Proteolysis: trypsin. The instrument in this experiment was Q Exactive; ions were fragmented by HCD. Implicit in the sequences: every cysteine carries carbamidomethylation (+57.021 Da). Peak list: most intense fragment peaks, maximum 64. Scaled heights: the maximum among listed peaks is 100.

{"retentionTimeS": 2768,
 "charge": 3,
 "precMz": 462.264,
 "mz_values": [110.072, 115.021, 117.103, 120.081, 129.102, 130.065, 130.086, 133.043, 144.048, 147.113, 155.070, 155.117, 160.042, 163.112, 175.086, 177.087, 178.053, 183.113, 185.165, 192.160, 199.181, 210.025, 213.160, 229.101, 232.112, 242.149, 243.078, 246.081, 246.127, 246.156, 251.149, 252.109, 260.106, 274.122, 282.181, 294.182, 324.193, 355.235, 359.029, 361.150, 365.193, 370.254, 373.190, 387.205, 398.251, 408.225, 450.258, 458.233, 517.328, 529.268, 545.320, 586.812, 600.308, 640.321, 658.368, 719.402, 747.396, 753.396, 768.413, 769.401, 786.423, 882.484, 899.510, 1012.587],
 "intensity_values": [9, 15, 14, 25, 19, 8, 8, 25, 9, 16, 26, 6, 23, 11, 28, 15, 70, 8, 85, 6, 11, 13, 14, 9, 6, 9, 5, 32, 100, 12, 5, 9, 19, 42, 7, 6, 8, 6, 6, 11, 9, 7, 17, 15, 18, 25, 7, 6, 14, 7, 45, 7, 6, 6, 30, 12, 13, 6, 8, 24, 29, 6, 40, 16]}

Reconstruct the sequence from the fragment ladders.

Charge 3+ and m/z 462.264 put the neutral mass of the precursor at 1383.770 Da.

y ladder from the C-terminus, baseline water + proton = 19.018:
y1 147.113: +128.095 = K
y2 294.182: +147.069 = F
y3 408.225: +114.043 = N
y5 658.368: +250.143 = a gap consistent with H + L/I
y6 786.423: +128.055 = Q
y7 899.510: +113.087 = L/I
y8 1012.587: +113.077 = L/I
From the last y ion to the whole peptide (MH+): 372.19 = a gap (residues unknown)

The b-ion series, read from the N-terminus, with a start of 1.007 (one proton):
b2 213.160: +212.153 = a gap consistent with L/I + V
b3 373.190: +160.030 = C(+57.02)

These singly charged ions give only part of the sequence: [212.153 Da]CLLQ[250.143 Da]NFK. Each L may be isoleucine.

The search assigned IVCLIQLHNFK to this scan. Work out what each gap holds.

- IV: calculated 212.152, observed 212.153
- LH: calculated 250.143, observed 250.143
The peptide's calculated mass is 1383.770 Da.

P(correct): 99%
Annotation:
110.072  Imm-H
120.081  Imm-F
129.102  y1-H2O
130.086  y1-NH3
133.043  Imm-C(cam)
147.113  y1
185.165  a2
213.160  b2
294.182  y2
355.235  int. LIQ
365.193  int. LHN
373.190  b3
387.205  int. CLI
408.225  y3
450.258  y7(2+)
586.812  y9(2+)
658.368  y5
769.401  y6-NH3
786.423  y6
882.484  y7-NH3
899.510  y7
1012.587  y8